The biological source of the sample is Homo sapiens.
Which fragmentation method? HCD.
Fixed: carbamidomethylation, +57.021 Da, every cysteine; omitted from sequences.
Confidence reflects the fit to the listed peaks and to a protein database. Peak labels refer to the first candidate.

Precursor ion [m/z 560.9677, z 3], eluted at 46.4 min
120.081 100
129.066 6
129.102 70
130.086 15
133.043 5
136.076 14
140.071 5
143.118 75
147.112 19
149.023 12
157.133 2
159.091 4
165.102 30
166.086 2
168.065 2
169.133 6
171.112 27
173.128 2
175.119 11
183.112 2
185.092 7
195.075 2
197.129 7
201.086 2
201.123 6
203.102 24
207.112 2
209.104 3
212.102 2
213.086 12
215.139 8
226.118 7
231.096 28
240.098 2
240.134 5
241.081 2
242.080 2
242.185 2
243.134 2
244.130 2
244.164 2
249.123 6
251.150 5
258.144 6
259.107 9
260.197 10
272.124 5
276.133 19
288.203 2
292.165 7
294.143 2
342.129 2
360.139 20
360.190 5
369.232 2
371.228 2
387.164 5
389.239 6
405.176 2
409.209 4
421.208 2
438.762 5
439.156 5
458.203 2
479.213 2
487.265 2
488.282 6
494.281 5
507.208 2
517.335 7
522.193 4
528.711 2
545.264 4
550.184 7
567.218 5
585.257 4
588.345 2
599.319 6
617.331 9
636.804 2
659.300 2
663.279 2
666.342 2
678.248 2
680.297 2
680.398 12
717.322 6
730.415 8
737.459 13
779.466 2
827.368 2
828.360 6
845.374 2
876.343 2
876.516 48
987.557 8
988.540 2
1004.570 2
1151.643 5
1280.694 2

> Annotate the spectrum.
- y1 +K, 147.112
- y2 +L, 260.197
- y3 +E, 389.239
- y4 +K, 517.335
- y5 +Y, 680.398
- y6 +V, 779.466
- y7 +P, 876.516
- y7^2, 438.762
- y8 +Q, 1004.570
- y9 +F, 1151.643
- y10 +E, 1280.694
- b2 +AV, 171.112
- y1-H2O, 129.102
- y1-NH3, 130.086
- y2-H2O, 242.185
- y3-H2O, 371.228
- y8-NH3, 987.557
- y8-NH3^2, 494.281
- b6-H2O, 659.300
- a2, 143.118
- a3, 244.164
- int. PV-CO, 169.133
- int. VT-CO, 173.128
- int. VT-H2O, 183.112
- int. PV, 197.129
- int. VT, 201.123
- int. TE-CO, 203.102
- int. TE-H2O, 213.086
- int. EL-CO, 215.139
- int. QP, 226.118
- int. TE, 231.096
- int. KE-H2O, 240.134
- int. EL, 243.134
- int. KE, 258.144
- int. FQ, 276.133
- int. YK, 292.165
- int. TEE-H2O, 342.129
- int. TEE, 360.139
- int. PVY, 360.190
- int. EFQ-H2O, 387.164
- int. EFQ, 405.176
- int. YKE, 421.208
- int. PVYK, 488.282
- int. TEEF, 507.208
- int. PVYKE, 617.331
- int. PVYKEL, 730.415
- F immonium, 120.081
- Y immonium, 136.076

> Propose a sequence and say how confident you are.
AVTEEFQPVYKELK (almost certain)

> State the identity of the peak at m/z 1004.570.
The peak at m/z 1004.570 is assigned to y8, which represents the last 8 residues (QPVYKELK), charge 1+.